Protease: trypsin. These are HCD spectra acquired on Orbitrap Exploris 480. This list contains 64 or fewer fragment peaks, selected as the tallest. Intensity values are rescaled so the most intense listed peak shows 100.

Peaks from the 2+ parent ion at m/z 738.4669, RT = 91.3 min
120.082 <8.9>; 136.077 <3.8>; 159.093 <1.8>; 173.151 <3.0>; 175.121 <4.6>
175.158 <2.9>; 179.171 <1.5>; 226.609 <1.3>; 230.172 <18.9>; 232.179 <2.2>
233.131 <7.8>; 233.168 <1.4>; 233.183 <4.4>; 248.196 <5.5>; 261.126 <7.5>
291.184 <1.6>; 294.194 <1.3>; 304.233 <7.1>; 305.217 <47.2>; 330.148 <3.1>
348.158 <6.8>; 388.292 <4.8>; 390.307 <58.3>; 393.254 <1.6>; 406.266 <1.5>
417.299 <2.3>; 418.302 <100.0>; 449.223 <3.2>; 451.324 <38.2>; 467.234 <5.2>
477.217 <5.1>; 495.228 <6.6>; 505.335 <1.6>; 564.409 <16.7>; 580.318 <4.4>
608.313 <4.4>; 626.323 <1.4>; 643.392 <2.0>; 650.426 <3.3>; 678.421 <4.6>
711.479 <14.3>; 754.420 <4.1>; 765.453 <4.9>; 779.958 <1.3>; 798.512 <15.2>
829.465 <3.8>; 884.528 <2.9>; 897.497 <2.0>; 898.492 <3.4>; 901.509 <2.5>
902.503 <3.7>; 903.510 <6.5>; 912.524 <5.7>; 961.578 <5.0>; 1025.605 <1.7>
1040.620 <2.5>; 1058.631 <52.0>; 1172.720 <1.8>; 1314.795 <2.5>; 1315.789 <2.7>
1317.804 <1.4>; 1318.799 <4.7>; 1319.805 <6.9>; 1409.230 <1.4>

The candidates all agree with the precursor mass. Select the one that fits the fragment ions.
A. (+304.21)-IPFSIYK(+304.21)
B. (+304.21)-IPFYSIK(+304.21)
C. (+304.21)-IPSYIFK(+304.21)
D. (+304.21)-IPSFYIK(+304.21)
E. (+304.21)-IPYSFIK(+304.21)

Best fit: E
Count of matched b and y ions: 5 for A, 7 for B, 7 for C, 7 for D and 11 for E.

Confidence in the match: confident, 99%
Fragment assignments:
- b1+, 418.302
- a1+, 390.307
- y6+, 1058.631
- whole tag, 305.217
- y1+, 451.324
- y2+, 564.409
- y4+, 798.512
- y3+, 711.479
- F immonium, 120.082
- internal-PY-CO, 233.131
- internal-PY, 261.126
- internal-PYS, 348.158
- internal-PYSF, 495.228
- b5+, 912.524
- y5+, 961.578
- b4+, 765.453
- b3+, 678.421
- internal-PYSFI, 608.313
- Y immonium, 136.077
- a3+, 650.426
- internal-PYS-H2O, 330.148
- a5+, 884.528
- y6-H2O+, 1040.620
- b6+, 1025.605